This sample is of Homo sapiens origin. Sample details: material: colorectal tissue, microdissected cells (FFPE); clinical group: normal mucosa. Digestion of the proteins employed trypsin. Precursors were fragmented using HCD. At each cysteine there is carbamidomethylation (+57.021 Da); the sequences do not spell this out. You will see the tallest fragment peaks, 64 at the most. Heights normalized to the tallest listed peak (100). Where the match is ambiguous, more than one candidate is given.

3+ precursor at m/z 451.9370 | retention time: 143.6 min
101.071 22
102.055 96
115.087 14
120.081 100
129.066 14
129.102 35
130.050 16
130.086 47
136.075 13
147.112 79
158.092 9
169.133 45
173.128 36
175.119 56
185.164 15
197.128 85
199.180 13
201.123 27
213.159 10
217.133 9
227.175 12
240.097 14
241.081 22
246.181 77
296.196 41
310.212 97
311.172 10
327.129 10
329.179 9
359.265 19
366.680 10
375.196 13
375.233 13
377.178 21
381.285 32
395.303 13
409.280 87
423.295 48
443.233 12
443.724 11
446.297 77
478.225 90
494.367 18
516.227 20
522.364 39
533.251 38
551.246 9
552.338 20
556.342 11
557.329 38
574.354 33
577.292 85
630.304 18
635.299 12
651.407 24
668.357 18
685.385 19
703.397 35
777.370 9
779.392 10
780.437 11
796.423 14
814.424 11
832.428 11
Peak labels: 147.11 is y1+ +K; 246.18 is y2+ +V; 359.27 is y3+ +I; 446.30 is y4+ +S; 574.35 is y5+ +Q; 703.40 is y6+ +E; 197.13 is b2+ +VP; 296.20 is b3+ +V; 409.28 is b4+ +L; 522.36 is b5+ +L; 651.41 is b6+ +E; 129.10 is y1-H2O+; 130.09 is y1-NH3+; 556.34 is y5-H2O+; 557.33 is y5-NH3+; 685.39 is y6-H2O+; 814.42 is y7-H2O+; 169.13 is a2+; 381.29 is a4+; 494.37 is a5+; 310.21 is int PVL; 311.17 is int QSI-H2O; 329.18 is int QSI; 423.30 is int PVLL; 552.34 is int PVLLE; 101.07 is imm. Q; 102.06 is imm. E
Best hit: VPVLLEEQSIVK [99%]
Modified residues: none; Mass error: -1.7 ppm; Matched intensity: 58%; Order taken from the database: V1-P2